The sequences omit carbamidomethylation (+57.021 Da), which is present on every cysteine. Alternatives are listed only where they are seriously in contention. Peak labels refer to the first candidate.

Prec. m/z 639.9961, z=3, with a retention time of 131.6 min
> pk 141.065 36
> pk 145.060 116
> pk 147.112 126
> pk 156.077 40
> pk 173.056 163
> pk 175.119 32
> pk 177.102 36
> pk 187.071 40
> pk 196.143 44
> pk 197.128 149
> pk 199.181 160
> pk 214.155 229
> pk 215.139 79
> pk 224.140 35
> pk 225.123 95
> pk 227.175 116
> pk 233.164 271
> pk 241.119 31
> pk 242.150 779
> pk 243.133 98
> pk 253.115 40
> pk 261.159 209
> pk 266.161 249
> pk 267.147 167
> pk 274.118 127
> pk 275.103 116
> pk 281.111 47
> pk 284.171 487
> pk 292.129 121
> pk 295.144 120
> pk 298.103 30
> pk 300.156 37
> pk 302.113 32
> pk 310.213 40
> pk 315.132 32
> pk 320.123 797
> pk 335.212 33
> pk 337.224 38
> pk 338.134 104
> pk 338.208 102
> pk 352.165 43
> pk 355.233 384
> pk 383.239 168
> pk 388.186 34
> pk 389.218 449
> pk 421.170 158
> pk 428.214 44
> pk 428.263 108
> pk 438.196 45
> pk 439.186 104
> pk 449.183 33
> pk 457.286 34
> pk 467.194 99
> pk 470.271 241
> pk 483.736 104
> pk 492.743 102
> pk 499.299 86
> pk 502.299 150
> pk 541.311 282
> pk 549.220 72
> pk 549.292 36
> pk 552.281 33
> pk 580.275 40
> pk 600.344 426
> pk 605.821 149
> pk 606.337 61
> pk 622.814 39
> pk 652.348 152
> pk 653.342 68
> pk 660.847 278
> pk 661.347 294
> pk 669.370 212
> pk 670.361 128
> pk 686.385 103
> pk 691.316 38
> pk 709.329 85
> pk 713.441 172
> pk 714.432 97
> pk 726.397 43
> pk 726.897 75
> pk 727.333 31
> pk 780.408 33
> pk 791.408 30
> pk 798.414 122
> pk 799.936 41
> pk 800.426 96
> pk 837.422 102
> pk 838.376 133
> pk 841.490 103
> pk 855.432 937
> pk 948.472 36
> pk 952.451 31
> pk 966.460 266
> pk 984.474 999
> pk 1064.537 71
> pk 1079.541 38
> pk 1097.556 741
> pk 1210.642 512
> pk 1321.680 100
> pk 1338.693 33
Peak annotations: 147.112 y1, 284.171 y2, 383.239 y3, 470.271 y4, 541.311 y5, 669.370 y6, 798.414 y7, 855.432 y8, 428.214 y8 2+, 984.474 y9, 492.743 y9 2+, 1097.556 y10, 549.292 y10 2+, 1210.642 y11, 605.821 y11 2+, 1338.693 y12, 726.397 y13 2+, 799.936 y14 2+, 173.056 b2, 320.123 b3, 467.194 b4, 580.275 b5, 266.161 y2-H2O, 267.147 y2-NH3, 652.348 y6-NH3, 780.408 y7-H2O, 837.422 y8-H2O, 966.460 y9-H2O, 483.736 y9-H2O 2+, 1079.541 y10-H2O, 1321.680 y12-NH3, 660.847 y12-H2O 2+, 661.347 y12-NH3 2+, 791.408 y14-NH3 2+, 302.113 b3-H2O, 449.183 b4-H2O, 691.316 b6-NH3, 145.060 a2, 292.129 a3, 552.281 a5, 187.071 int(EG), 199.181 int(LL-CO), 214.155 int(LQ-CO), 215.139 int(LE-CO), 225.123 int(LE-H2O), 227.175 int(LL), 233.164 int(FL-CO), 242.150 int(LQ), 243.133 int(LE), 261.159 int(FL), 295.144 int(FF), 300.156 int(LEG), 315.132 int(GEQ), 352.165 int(GFF), 355.233 int(LQL), 389.218 int(FLQ), 502.299 int(FLQL), 726.897 y13 2+ isotope
Proposed peptides:
1) DGFFLQLLEGEQASVHK (99%)
Modifications: none
Calculated mass: 1916.9632 Da
Mass error: +1.7 ppm
Explained intensity: 78%
Bond coverage: 15 of 16
Measured neutral mass: 1916.966 Da
Order not shown by the fragments: D1-G2

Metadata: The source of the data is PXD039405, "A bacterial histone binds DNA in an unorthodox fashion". Sample conditions: organism: Bdellovibrio bacteriovorus; material: cells; extract: whole cell extract; method: Q Exactive, HCD, 120 min gradient. The protease here was trypsin. Fragmentation | HCD.